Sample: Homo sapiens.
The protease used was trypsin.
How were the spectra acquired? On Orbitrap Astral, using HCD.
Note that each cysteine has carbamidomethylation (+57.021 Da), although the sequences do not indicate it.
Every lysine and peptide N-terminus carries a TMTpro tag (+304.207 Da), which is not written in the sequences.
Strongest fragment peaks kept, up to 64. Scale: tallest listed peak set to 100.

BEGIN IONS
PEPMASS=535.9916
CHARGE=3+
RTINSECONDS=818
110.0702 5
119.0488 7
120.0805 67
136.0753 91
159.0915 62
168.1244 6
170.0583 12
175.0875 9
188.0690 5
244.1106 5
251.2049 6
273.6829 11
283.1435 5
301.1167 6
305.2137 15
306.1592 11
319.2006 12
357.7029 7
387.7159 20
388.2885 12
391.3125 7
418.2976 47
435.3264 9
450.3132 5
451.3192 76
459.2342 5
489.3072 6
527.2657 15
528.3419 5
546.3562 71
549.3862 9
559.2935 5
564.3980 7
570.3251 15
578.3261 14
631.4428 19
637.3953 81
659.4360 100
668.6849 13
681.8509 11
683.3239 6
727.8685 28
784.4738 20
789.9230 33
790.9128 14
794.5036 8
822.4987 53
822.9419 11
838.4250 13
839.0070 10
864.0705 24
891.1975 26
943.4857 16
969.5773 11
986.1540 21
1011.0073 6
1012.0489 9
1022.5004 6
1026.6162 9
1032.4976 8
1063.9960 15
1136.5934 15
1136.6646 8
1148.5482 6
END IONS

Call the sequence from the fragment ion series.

The precursor ion at m/z 535.9916 carries charge 3+, so its neutral mass is 1604.953 Da.

Reading the y ions from the C-terminus, with water plus a proton (19.018) as the start:
y1 451.3192: +432.3014 = K(+304.21)
y2 637.3953: +186.0761 = W
y3 784.4738: +147.0785 = F
The last y ion falls 821.49 short of MH+, which corresponds to residues not identified by this step

b series, N-terminal residue first, counted from a proton (1.007):
b1 418.2976: +417.2903 = L/I with the terminal +304.21
b2 546.3562: +128.0586 = Q
b3 659.4360: +113.0798 = L/I
b4 822.4987: +163.0627 = Y
b5 969.5773: +147.0786 = F
Mass difference, last b ion to MH+ minus H2O: 618.37 = a gap, perhaps K(+304.21) + W

The spectrum is assigned to LQLYFWK, calculated mass 1604.958 Da. The steps do not tell L from I, so the letters chosen there are not shown by the ladders.

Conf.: almost certain
Peak assignments: y(1) = 451.3192; y(2) = 637.3953; y(2)++ = 319.2006; y(3) = 784.4738; b(1) = 418.2976; b(2) = 546.3562; b(3) = 659.4360; b(4) = 822.4987; b(5) = 969.5773; b(2)-H2O = 528.3419; a(3) = 631.4428; a(4) = 794.5036; F immonium = 120.0805; Y immonium = 136.0753; W immonium = 159.0915; tag ion = 305.2137